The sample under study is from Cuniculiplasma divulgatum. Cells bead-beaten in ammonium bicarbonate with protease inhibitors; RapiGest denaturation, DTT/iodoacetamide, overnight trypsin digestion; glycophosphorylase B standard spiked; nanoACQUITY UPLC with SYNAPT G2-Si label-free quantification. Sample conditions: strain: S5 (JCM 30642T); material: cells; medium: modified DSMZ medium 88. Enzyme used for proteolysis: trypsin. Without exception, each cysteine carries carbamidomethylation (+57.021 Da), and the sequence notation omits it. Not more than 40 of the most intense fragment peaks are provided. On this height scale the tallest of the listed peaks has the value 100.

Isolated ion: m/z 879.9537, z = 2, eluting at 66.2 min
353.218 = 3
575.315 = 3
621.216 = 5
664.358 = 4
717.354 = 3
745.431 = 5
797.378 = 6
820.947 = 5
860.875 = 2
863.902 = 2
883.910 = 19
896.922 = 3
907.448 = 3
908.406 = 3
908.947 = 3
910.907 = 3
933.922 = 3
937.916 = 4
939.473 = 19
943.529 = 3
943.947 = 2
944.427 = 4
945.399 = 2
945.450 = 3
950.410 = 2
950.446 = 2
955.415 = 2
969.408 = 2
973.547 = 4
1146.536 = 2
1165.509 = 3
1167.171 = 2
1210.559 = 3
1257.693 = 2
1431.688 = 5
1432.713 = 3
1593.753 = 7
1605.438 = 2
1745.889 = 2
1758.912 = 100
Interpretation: EGPAFTNVLLADEINR (prob. 60%); something unlisted (prob. 40%)
Observed mass: 1757.893 Da
Fragment annotation: y6 = 717.354, y8 = 943.529, y11 = 1257.693, precursor = 1758.912